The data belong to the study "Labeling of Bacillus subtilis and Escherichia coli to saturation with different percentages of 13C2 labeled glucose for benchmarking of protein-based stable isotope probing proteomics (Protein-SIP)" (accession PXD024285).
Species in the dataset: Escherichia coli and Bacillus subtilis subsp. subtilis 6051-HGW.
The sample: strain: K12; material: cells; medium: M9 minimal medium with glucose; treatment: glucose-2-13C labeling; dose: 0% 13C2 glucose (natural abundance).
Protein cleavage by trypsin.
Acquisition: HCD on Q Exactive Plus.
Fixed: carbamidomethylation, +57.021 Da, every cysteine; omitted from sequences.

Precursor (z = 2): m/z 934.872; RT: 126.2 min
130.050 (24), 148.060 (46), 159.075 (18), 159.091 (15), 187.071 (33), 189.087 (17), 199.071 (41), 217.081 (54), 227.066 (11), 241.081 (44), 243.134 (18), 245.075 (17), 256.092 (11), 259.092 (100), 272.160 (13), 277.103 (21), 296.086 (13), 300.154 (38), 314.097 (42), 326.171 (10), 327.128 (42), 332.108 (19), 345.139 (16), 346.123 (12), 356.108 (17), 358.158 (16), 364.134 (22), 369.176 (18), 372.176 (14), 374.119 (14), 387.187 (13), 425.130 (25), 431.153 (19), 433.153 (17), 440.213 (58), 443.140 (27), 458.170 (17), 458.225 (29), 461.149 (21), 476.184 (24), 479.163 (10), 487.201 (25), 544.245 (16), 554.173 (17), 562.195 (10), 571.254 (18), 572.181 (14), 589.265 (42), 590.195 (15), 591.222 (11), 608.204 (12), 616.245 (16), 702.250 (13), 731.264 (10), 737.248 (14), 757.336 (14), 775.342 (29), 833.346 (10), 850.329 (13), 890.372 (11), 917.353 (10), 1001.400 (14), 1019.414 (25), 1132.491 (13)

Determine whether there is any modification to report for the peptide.
No, there is none to report.

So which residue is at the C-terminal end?
E = glutamate.

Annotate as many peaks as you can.
y2-H2O 259.09
b5-H2O 440.21
internal SE 217.08
y1 148.06
internal EDS-H2O 314.10
b6 589.27
internal SE-H2O 199.07
b3 300.15
b2 187.07
b5 458.23
b7 775.34
internal DELE 487.20
b9 1019.41
y1-H2O 130.05
y3 364.13
y4-H2O 461.15
y2 277.10
internal EDS 332.11
internal WDE 431.15
b4-H2O 369.18
internal EL 243.13
a2 159.08
b6-H2O 571.25
internal DE 245.08
internal MWD 433.15
internal EED-H2O 356.11
internal SE-CO 189.09
internal DEL 358.16
y5-H2O 590.20
imm. W 159.09
y6 737.25
internal EED 374.12
b9-H2O 1001.40
b7-H2O 757.34
internal ELE 372.18
b10 1132.49
a3 272.16
b4 387.19
y7 850.33
y3-H2O 346.12
y5 608.20
b8 890.37
internal DE-H2O 227.07
internal MWDE 562.20
y4 479.16

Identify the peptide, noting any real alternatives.
1) DAISAMWDELEEDSEE - very strong

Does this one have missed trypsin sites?
There are none.